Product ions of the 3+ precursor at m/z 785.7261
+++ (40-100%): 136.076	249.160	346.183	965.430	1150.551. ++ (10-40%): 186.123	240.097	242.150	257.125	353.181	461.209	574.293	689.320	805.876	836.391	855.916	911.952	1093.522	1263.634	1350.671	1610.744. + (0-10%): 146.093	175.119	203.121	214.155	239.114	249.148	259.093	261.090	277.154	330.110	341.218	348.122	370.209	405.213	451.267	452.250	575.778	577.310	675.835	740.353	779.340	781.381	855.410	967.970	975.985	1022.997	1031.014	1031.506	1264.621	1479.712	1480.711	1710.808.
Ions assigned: 175.119 = y1 +R; 346.183 = y3 +GN; 461.209 = y4 +D; 574.293 = y5 +L; 689.320 = y6 +D; 836.391 = y7 +F; 965.430 = y8 +E; 1093.522 = y9 +K; 1150.551 = y10 +G; 575.778 = y10++; 1263.634 = y11 +L; 1350.671 = y12 +S; 675.835 = y12++; 1479.712 = y13 +E; 740.353 = y13++; 1610.744 = y14 +M; 805.876 = y14++; 855.410 = y15++ +V; 911.952 = y16++ +L; 975.985 = y17++ +Q; 277.154 = b2 +YL; 405.213 = b3 +Q; 1031.014 = y18-H2O++; 1031.506 = y18-NH3++; 249.160 = a2; 186.123 = internal GK; 214.155 = internal LQ-CO; 242.150 = internal LQ; 257.125 = internal QQ; 261.090 = internal ME; 330.110 = internal MES-H2O; 341.218 = internal QLV; 348.122 = internal MES; 370.209 = internal LQQ; 136.076 = imm. Y; 1480.711 = y13 M+1
Proposed sequence: YLQQLVMESLGKEFDLDGNR
Est. probability: 0.99
Runners-up: none in contention
Chemical formula: C103H163N27O34S | Calculated monoisotopic mass: 2354.1576 Da | Precursor mass error: -0.5 ppm | Explained intensity: 84% | Bond coverage: 17 of 19 | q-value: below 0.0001 | Protein: Glucose-6-phosphate isomerase (KK1_009291, A0A151TSL9) | Protein positions: 382-401 | Protein's organism: Cajanus cajan | Precursor neutral mass: 2354.156 Da | Order not shown by the fragments: Y1-L2, G18-N19

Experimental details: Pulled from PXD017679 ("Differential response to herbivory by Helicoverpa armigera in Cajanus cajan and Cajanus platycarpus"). The sample material stems from Cajanus cajan. Sample conditions: material: leaf. Peptides were produced with trypsin as the protease. MS used: Q Exactive HF.